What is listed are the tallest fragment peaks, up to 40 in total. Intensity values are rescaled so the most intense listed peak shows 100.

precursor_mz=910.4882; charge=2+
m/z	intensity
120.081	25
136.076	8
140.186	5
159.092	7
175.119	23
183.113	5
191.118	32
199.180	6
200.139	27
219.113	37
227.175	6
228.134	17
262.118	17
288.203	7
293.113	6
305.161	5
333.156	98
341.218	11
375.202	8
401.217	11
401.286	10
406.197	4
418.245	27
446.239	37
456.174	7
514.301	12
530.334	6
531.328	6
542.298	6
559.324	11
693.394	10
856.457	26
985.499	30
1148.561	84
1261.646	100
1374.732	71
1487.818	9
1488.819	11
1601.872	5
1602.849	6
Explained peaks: 175.12 is y1, 288.20 is y2, 401.29 is y3, 530.33 is y4, 693.39 is y5, 856.46 is y6, 985.50 is y7, 1148.56 is y8, 1261.65 is y9, 1374.73 is y10, 1487.82 is y11, 219.11 is b2, 333.16 is b3, 446.24 is b4, 559.32 is b5, 542.30 is b5-NH3, 191.12 is a2, 305.16 is a3, 418.25 is a4, 531.33 is a5, 199.18 is int II-CO, 200.14 is int NI-CO, 227.18 is int II, 228.13 is int NI, 262.12 is int FN, 293.11 is int YE, 341.22 is int NII, 375.20 is int FNI, 406.20 is int LYE, 456.17 is int YEY, 120.08 is imm. F, 136.08 is imm. Y, 1488.82 is y11 iso1
Ranking:
#1 AFNIILYEYYEILR, 99%
Mods: none; Chemical formula: C89H130N18O23; Monoisotopic mass: 1818.9556 Da; Precursor mass error: +3.4 ppm; Matched intensity: 94%; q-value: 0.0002

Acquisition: Recorded for this sample: organism: Metallosphaera javensis; material: whole cells; treatment: none (host monoculture). The peptides result from digestion with trypsin. Mass spectrometer: Orbitrap Exploris 480. Fragmentation method: HCD.